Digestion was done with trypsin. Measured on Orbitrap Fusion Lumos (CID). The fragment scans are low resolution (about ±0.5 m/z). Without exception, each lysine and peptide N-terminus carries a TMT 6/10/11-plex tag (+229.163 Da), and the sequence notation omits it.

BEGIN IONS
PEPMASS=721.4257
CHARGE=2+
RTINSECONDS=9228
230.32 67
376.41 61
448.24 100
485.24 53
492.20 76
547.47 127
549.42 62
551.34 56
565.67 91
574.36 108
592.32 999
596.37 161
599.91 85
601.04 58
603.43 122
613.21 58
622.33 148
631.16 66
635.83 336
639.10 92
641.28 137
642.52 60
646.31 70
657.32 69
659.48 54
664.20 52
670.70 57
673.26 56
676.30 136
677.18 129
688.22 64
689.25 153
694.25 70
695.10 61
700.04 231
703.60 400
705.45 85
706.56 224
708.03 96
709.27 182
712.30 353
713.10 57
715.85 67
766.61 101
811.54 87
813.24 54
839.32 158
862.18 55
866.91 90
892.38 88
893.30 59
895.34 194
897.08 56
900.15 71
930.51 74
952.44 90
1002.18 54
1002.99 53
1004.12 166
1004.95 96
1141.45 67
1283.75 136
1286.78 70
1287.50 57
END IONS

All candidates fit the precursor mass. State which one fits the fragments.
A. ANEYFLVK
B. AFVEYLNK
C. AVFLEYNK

B, namely AFVEYLNK.

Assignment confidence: confident, 99%
Identified fragments: y1 376.41; b2 448.24; b3 547.47; y3 603.43; b4 676.30; precursor-18^2+ 712.30; y4 766.61; b5 839.32; y5 895.34; b6 952.44